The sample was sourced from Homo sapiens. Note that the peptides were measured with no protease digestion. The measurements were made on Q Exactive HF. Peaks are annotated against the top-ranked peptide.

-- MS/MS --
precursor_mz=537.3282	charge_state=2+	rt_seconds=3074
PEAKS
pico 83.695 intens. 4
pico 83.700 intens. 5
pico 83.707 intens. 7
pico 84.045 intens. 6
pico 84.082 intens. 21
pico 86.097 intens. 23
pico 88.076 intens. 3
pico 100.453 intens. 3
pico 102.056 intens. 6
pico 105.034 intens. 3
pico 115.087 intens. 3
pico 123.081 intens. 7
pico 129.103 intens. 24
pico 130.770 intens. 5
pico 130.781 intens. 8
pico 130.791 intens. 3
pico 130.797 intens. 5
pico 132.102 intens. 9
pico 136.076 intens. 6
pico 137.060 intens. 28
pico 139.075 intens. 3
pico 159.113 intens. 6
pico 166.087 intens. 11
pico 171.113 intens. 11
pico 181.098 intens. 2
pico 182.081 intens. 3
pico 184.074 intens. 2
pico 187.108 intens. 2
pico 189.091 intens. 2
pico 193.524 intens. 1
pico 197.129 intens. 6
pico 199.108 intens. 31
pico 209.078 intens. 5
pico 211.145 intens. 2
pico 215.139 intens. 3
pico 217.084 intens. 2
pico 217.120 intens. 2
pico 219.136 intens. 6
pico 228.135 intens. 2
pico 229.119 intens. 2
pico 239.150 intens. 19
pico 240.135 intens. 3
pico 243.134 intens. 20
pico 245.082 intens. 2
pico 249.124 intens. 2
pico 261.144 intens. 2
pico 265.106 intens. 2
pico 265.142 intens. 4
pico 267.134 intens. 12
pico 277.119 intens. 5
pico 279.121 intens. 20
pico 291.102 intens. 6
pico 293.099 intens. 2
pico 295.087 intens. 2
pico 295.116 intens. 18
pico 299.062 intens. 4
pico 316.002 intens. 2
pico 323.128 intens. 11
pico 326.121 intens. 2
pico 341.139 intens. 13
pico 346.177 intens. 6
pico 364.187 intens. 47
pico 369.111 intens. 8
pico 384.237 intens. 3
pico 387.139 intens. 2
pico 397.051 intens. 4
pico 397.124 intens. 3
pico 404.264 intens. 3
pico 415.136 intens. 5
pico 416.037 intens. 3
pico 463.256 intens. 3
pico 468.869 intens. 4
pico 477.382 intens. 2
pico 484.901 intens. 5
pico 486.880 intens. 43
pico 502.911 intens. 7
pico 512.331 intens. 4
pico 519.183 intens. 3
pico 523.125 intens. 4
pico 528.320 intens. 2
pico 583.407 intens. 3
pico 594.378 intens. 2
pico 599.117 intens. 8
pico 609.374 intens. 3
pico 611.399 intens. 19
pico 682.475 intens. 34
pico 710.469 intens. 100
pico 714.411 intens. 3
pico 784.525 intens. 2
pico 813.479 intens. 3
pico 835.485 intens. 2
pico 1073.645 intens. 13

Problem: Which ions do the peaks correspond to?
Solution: 84.05 [imm. Q-NH3]; 84.08 [imm. K-NH3]; 166.09 [y1]; 228.14 [b2]; 249.12 [y2-H2O]; 267.13 [y2]; 346.18 [y3-H2O]; 364.19 [y3]; 384.24 [b3]; 404.26 [b7++]; 463.26 [y4]; 512.33 [b4]; 528.32 [prec-H2O++]; 583.41 [a5]; 594.38 [b5-NH3]; 611.40 [b5]; 682.48 [a6]; 710.47 [b6]; 1073.65 [prec]

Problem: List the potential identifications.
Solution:
1) VQRKVVPTF: almost certain

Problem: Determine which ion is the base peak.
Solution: The annotation at m/z 710.469 is b6, which stands for the first 6 residues (VQRKVV), charge 1+.

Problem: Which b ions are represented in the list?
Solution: b2, b3, b4, b5, b6 and b7.

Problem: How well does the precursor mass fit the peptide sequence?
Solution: Calculated m/z 537.3269 implies an error of +2.4 ppm.

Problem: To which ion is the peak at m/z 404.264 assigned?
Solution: The signal at m/z 404.264 corresponds to b7++, namely the first 7 residues (VQRKVVP), charge 2+.